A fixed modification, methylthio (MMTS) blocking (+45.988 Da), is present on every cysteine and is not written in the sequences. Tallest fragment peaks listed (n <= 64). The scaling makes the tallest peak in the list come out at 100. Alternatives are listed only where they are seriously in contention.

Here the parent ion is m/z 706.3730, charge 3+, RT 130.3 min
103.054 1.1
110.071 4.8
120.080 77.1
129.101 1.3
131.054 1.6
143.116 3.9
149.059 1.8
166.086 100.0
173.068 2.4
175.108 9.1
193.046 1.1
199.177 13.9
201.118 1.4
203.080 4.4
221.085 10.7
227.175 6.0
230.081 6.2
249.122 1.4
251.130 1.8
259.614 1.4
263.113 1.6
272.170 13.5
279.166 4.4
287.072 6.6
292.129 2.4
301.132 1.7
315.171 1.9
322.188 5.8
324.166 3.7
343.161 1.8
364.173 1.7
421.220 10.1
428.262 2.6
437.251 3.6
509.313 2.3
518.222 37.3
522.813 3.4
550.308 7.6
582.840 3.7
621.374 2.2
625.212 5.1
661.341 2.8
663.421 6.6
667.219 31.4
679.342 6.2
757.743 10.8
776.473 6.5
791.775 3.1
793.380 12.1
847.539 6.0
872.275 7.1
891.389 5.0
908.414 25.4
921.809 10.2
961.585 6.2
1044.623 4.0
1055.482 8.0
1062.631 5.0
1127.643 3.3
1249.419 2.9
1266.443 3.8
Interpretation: LLSVHILANTFDNEEVFR
Confidence in the match: almost certain, 99%
PTMs: none; Theoretical neutral mass: 2116.0953 Da; Precursor mass error: +0.9 ppm; Share of listed intensity explained: 35%; Cleavages seen: 9 of 17; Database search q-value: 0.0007; Source protein: GLOBIN domain-containing protein (HPBE_LOCUS208, A0A183F277); Residues: 68-85; Organism: Heligmosomoides polygyrus; Precursor neutral mass: 2116.097 Da; Order taken from the database: S3-I6, L7-A8, E14-V16, F17-R18
Peak annotations:
mz,ion
120.080,Imm-F
908.414,y7
793.380,y6
1055.482,y8
663.421,b6
961.585,b9
679.342,y5
847.539,b8
227.175,b2
322.188,y2
1062.631,b10
891.389,y7-NH3
110.071,Imm-H
1044.623,b10-H2O
324.166,int(SVH)
437.251,int(LSVH)
522.813,b10-H2O(2+)

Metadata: Sample origin: Heligmosomoides polygyrus bakeri. The study compares the excretory-secretory proteins of Heligmosomoides polygyrus bakeri fourth-stage larvae, males and females, that developed in mice with dextran sulphate sodium-induced colitis or in untreated control mice. Larvae were collected six days after infection, cultured by sex, and their secreted proteins identified by LC-MS/MS. The proteins underwent trypsin digestion. Measured on LTQ Orbitrap Elite.